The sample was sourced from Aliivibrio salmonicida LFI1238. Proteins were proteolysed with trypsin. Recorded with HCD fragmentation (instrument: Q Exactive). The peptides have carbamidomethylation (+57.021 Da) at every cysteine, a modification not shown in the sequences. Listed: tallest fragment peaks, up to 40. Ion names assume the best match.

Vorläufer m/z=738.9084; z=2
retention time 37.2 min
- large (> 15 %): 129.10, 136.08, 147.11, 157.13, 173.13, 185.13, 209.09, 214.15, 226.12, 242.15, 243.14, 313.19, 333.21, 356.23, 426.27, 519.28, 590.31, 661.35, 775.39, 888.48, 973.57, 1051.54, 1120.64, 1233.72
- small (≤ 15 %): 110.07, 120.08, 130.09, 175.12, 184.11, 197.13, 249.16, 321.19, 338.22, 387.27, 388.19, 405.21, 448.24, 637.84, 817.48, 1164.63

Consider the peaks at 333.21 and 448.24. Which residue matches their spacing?
It works out to 115.03, which fits aspartate (D) (residue mass 115.03).

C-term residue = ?
K, lysine.

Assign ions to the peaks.
147.11  y1
333.21  y3
448.24  y4
519.28  y5
590.31  y6
661.35  y7
775.39  y8
888.48  y9
1051.54  y10
1164.63  y11
185.13  b2
313.19  b3
426.27  b4
129.10  y1-H2O
130.09  y1-NH3
637.84  y12-H2O++
157.13  a2
214.15  internal-IQ-CO
242.15  internal-IQ
405.21  internal-QLY
136.08  immonium Y

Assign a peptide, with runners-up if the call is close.
AIQLYLNAAADSVK - firm, 99%
Apparently also in the isolation window: NKLFGVTTLDVIR, charge 2, m/z 738.43; its peaks: y1 175.12, b2 243.14, b3 356.23, y3 387.27, y7 817.48, y9 973.57, y10 1120.64, y11 1233.72